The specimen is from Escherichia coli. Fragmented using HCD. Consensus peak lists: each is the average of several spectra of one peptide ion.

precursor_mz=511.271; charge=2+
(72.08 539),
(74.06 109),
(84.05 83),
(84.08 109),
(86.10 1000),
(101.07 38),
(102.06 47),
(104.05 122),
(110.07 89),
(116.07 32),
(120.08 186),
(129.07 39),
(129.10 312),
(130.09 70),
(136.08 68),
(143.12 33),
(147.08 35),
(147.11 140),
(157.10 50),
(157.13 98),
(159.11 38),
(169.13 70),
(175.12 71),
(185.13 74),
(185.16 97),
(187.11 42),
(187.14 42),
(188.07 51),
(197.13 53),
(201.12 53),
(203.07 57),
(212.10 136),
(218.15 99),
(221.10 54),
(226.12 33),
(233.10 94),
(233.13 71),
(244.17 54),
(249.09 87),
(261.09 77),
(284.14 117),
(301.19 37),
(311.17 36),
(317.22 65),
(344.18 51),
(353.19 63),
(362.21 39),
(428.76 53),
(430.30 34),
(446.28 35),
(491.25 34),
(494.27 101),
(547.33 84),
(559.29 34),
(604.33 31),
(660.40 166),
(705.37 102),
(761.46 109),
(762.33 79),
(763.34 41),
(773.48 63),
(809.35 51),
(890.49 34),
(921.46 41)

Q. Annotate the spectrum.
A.
ion	m/z
y1	175.12
y4	446.28
y5	547.33
y6	660.40
y7	761.46
y8	890.49
b2	261.09
a2	233.10
internal ETL	344.18
imm(T)	74.06
imm(E-H2O)	84.05
imm(L/I)	86.10
imm(E)	102.06
imm(M)	104.05

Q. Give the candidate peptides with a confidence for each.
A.
1) METLTAISR (confidence 0.99)